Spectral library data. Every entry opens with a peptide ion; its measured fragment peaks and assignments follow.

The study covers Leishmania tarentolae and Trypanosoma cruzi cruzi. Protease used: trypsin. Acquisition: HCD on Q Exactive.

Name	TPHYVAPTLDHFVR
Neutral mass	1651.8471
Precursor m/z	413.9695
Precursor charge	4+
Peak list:
115.021 → 99
116.070 → 93
120.081 → 629 immonium F
121.899 → 76
129.102 → 141
130.065 → 74
136.076 → 670 immonium Y
141.102 → 78
143.118 → 146
148.124 → 79
159.092 → 98
160.043 → 222
166.061 → 170
171.113 → 439 a(2)+
175.119 → 563 y(1)+
176.021 → 134
178.053 → 320
181.097 → 237 b(2)-H2O+
187.144 → 424 internal-TL-CO
197.129 → 329 internal-TL-H2O
199.108 → 293 b(2)+
201.123 → 98
203.019 → 187
203.121 → 210
207.126 → 105 internal-PH-CO
210.026 → 115
215.138 → 186 internal-TL
221.029 → 124
221.129 → 999
231.117 → 85
235.119 → 683 internal-PH
235.142 → 137
249.123 → 213
254.161 → 131
273.135 → 195 internal-HY-CO
274.187 → 191 y(2)+
275.124 → 93
285.657 → 96
301.131 → 398 internal-HY
318.159 → 90 b(3)-H2O+
333.932 → 75
336.167 → 338 b(3)+
361.183 → 174
366.181 → 127
382.187 → 151
386.249 → 113
398.179 → 162 internal-PHY
400.199 → 187 internal-HYV
421.256 → 388 y(3)+
427.212 → 165
471.238 → 96 a(4)+
481.222 → 132 b(4)-H2O+
499.230 → 202 b(4)+
548.219 → 96
549.234 → 89
554.277 → 103
558.314 → 547 y(4)+
566.231 → 121
584.249 → 129
598.299 → 274 b(5)+
673.339 → 487 y(5)+
786.428 → 416 y(6)+
887.474 → 334 y(7)+
897.458 → 142
Probability: 0.99

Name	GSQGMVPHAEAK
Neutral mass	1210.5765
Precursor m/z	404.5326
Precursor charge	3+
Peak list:
84.045 → 629 immonium E-H2O
84.081 → 999 immonium K-NH3
86.097 → 697
95.580 → 67
97.679 → 178
99.056 → 202
101.071 → 575 immonium Q
102.055 → 111 immonium E
104.053 → 132 immonium M
110.071 → 161 immonium H
113.072 → 86
115.087 → 139
117.066 → 376 a(2)+
123.044 → 77
124.910 → 63
129.102 → 642 y(1)-H2O+
130.086 → 277 y(1)-NH3+
133.986 → 130
136.076 → 159
139.964 → 67
144.077 → 99
145.061 → 172 b(2)+
147.113 → 273 y(1)+
149.023 → 96
161.074 → 174
175.119 → 205
181.388 → 97
189.069 → 249
192.070 → 97
205.916 → 574
218.150 → 143 y(2)+
223.063 → 129
223.927 → 98
235.119 → 130
241.936 → 142
261.001 → 214
270.020 → 75
279.010 → 261
281.913 → 114
299.060 → 238
326.672 → 106 y(6)++
345.715 → 82
357.911 → 324
389.336 → 108
418.229 → 155 y(4)+
435.202 → 128
460.850 → 81
506.234 → 98
555.289 → 112 y(5)+
573.822 → 83
652.343 → 363 y(6)+
751.431 → 72
796.128 → 114
872.815 → 85
1142.165 → 97
Probability: 0.99

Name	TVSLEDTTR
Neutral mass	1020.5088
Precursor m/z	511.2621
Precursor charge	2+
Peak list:
72.082 → 89 immonium V
74.061 → 58 a(1)+
84.045 → 28 immonium E-H2O
84.081 → 35
86.097 → 98 immonium L/I
88.040 → 15 immonium D
91.268 → 21
97.677 → 15
101.071 → 65
102.055 → 25 immonium E
110.072 → 30
128.107 → 33
129.103 → 67
133.043 → 18
155.118 → 16
157.061 → 13
173.129 → 999 a(2)+
175.119 → 43 y(1)+
201.124 → 208 b(2)+
220.075 → 14
226.119 → 14
270.144 → 29 b(3)-H2O+
288.156 → 25 b(3)+
377.215 → 55 y(3)+
492.240 → 52 y(4)+
621.284 → 95 y(5)+
734.368 → 51 y(6)+
803.385 → 10 y(7)-H2O+
804.378 → 12 y(7)-NH3+
821.401 → 411 y(7)+
Probability: 0.99